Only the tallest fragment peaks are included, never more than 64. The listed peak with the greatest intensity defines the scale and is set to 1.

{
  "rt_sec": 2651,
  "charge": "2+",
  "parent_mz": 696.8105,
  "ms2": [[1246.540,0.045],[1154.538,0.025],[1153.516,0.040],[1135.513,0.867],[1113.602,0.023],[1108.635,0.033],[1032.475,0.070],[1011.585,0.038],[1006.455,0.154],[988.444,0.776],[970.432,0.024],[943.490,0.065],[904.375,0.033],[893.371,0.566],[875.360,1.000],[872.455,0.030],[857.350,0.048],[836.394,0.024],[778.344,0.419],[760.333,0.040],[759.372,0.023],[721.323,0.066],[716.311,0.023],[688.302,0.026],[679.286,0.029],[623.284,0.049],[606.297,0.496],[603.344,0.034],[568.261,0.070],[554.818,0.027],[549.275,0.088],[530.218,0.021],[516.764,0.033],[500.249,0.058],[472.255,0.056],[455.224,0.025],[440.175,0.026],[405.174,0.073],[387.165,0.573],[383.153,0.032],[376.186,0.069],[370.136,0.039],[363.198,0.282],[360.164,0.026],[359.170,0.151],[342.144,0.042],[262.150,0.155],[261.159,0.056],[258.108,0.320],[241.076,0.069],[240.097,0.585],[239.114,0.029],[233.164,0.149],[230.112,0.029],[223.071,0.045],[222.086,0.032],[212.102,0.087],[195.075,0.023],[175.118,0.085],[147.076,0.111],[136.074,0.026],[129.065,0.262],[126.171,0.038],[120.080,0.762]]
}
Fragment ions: nothing assigned
Proposed peptide: unassigned

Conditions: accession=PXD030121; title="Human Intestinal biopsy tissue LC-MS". Taxon: Homo sapiens. Experimental condition: material: colon biopsy tissue; clinical group: severe ulcerative colitis; treatment: none (no infliximab history). Proteolysis was carried out with trypsin. Instrument and fragmentation method: Orbitrap Exploris 480, HCD.